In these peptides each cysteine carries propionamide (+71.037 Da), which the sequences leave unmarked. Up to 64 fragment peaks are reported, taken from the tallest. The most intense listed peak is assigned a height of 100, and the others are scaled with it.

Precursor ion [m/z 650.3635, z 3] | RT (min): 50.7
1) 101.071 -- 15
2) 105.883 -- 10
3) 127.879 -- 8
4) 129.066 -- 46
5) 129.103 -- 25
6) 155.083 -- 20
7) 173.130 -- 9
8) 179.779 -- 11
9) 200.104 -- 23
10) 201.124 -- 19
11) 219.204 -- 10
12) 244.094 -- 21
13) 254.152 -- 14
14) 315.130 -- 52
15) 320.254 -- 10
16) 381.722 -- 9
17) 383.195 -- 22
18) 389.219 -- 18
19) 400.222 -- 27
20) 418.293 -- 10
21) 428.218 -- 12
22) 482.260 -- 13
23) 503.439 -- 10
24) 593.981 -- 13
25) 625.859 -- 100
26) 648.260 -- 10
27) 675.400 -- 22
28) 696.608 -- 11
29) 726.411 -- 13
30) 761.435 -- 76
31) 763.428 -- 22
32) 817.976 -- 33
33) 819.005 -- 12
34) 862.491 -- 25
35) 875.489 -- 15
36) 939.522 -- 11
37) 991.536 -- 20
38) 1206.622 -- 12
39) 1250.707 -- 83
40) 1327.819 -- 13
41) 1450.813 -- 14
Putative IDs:
1. AGADIATVPYKVLMQMLK (confidence 99%)
PTMs: none
Theoretical neutral mass: 1948.0526 Da
Bonds covered: 10 of 17
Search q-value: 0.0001
Protein: Probable transaldolase (tal, A0A1M6KCQ2)
Residues: 177-194
Observed mass: 1948.069 Da
Assignments: y10 2+ (625.859), y10 (1250.707), y13 2+ (761.435), b4 (315.130), b2 (129.066), y14 2+ (817.976), a5 (400.222), y7 (862.491), y1-H2O (129.103), b3 (200.104), y11 2+ (675.400), y6 (763.428), GAD internal (244.094), TV internal (201.124), PYK internal (389.219), a2 (101.071), y15 2+ (875.489), y12 (1450.813), b5 (428.218), y17 2+ (939.522), TV-CO internal (173.130)

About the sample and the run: The sample was obtained from Desulfofundulus sp. TPOSR. The sample: strain: TPOSR (DSM 110707); genome: GCF_011393055.1; material: cells; treatment: lactate (20 mM) as electron donor; time: mid-exponential phase. Protein digestion was performed with trypsin. Acquired on Orbitrap Exploris 480 with HCD.